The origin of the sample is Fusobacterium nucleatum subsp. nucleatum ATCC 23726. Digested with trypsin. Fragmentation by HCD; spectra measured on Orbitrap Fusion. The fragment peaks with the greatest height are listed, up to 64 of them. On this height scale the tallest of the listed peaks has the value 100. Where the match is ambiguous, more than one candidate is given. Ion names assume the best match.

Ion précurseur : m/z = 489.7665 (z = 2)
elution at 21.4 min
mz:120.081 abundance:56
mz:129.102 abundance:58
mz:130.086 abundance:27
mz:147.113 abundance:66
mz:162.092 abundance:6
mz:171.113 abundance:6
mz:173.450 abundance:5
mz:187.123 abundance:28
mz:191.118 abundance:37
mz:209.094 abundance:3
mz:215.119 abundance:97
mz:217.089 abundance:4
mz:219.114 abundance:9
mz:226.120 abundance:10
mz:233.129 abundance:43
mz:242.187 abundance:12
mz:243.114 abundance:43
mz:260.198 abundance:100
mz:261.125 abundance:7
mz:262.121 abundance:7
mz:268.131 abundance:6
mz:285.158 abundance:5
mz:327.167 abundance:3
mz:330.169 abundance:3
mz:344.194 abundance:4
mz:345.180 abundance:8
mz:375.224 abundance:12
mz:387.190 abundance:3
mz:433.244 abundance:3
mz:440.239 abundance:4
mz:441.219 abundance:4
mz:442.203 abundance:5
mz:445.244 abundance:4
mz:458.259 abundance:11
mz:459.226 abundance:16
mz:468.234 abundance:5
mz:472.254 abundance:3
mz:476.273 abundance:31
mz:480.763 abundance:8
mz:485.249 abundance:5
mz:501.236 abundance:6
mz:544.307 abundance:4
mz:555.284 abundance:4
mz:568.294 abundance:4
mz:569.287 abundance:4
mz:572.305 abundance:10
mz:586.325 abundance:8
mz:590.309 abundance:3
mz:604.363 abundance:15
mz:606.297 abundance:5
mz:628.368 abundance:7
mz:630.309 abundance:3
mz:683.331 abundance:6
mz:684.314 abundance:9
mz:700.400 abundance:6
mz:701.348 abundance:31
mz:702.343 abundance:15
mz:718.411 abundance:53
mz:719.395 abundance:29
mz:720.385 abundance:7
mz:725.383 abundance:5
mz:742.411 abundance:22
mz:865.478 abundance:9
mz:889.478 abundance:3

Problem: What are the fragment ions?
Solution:
ion	m/z
y1	147.11
y2	260.20
y3	375.22
y4	476.27
y5	604.36
y6	718.41
y7	865.48
y7 2+	433.24
b2	261.13
y1-H2O	129.10
y1-NH3	130.09
y2-H2O	242.19
y4-H2O	458.26
y6-H2O	700.40
b2-H2O	243.11
b4-H2O	485.25
a2	233.13
parent-H2O 2+	480.76
internal FN	262.12
internal KTD-H2O	327.17
internal TDL	330.17
internal NKT	344.19
internal KTD	345.18
imm(F)	120.08

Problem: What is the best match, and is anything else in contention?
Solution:
1) (+42.01)-AFNKTDLK 90%

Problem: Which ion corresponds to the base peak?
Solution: The signal at m/z 260.198 is annotated y2: the last 2 residues (LK), charge 1+.

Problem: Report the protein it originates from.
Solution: Acetyl-CoA C-acetyltransferase (atoB, D5RE94), residues 300 to 307.